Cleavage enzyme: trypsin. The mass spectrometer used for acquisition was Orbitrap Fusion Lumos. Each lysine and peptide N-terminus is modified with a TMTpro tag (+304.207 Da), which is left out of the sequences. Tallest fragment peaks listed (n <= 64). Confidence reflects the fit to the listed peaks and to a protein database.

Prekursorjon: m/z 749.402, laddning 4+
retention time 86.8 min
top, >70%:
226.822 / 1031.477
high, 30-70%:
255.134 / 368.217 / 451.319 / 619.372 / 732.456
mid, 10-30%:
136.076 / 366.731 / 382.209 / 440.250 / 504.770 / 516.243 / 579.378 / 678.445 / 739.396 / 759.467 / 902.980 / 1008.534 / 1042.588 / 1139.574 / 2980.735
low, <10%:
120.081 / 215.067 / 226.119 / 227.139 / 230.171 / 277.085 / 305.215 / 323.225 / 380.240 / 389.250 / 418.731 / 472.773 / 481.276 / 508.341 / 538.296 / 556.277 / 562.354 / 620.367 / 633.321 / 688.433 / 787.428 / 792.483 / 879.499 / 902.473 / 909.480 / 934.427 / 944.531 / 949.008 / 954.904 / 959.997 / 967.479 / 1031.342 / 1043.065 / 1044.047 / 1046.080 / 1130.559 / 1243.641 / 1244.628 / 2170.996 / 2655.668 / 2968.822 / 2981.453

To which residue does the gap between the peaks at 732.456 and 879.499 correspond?
Observed difference: 147.043. Matching residue: methionine (M) with oxidation. Residue mass: 147.035.

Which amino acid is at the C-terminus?
That is lysine (K).

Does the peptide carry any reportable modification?
Yes, it bears oxidation on M5.

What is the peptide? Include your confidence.
SINLM[Oxidation]EMPGLNVGYLSYNVQK [very strong]

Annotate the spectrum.
- 136.076: imm. Y
- 305.215: whole tag
- 382.209: PGLN internal
- 451.319: y1
- 481.276: PGLNV internal
- 538.296: PGLNVG internal
- 562.354: y2-NH3
- 579.378: y2
- 619.372: b3
- 678.445: y3
- 732.456: b4
- 792.483: y4
- 879.499: b5
- 944.531: b6-CH4SO
- 1008.534: b6
- 1042.588: y6
- 1139.574: b7

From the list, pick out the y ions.
y1, y2, y3, y4 and y6.

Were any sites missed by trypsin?
There are none.

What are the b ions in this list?
b3, b4, b5, b6 and b7.

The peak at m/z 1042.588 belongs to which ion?
The peak at m/z 1042.588 comes from y6, that is, the last 6 residues (SYNVQK), charge 1+.